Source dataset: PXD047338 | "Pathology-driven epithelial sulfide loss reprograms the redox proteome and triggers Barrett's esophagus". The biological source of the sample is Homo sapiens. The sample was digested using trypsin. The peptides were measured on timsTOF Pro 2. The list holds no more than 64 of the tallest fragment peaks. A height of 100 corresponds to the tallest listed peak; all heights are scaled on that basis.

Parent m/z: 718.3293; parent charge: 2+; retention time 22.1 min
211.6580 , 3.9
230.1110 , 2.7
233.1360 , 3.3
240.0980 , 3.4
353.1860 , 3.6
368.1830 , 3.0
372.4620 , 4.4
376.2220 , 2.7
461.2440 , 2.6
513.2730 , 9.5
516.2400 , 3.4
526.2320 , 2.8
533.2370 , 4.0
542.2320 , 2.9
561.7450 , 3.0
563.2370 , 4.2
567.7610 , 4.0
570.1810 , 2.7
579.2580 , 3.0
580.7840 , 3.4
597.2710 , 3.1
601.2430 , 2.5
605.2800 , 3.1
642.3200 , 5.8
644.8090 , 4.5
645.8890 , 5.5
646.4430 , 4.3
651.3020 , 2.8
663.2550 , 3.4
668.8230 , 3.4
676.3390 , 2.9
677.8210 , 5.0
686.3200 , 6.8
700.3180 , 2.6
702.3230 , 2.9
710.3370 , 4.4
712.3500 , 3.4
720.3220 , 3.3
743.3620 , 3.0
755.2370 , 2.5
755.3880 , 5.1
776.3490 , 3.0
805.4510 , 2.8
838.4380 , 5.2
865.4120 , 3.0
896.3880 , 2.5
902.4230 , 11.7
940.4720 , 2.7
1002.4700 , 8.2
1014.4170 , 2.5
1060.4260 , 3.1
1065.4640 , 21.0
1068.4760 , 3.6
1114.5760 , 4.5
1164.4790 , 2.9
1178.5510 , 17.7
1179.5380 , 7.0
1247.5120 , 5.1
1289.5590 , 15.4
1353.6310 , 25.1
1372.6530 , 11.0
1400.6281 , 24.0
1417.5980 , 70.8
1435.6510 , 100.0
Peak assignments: 376.2220 -> y3 +TQK, 513.2730 -> y4 +H, 642.3200 -> y5 +E, 902.4230 -> y7 +M[+15.9949]L, 1065.4640 -> y8 +M[+31.9898], 533.2370 -> y8++, 1178.5510 -> y9 +I, 1060.4260 -> b8, 1289.5590 -> b10 +TQ, 838.4380 -> y7-CH4SO, 580.7840 -> y9-H2O++, 644.8090 -> y10-H2O++, 240.0980 -> b2-H2O, 353.1860 -> b3-H2O, 663.2550 -> b5-H2O, 230.1110 -> a2, 1435.6510 -> precursor
Top candidate: EQIM[+31.9898]M[+15.9949]LEHTQK
Conf.: very likely
Matched intensity: 43%
Bonds covered: 7 of 10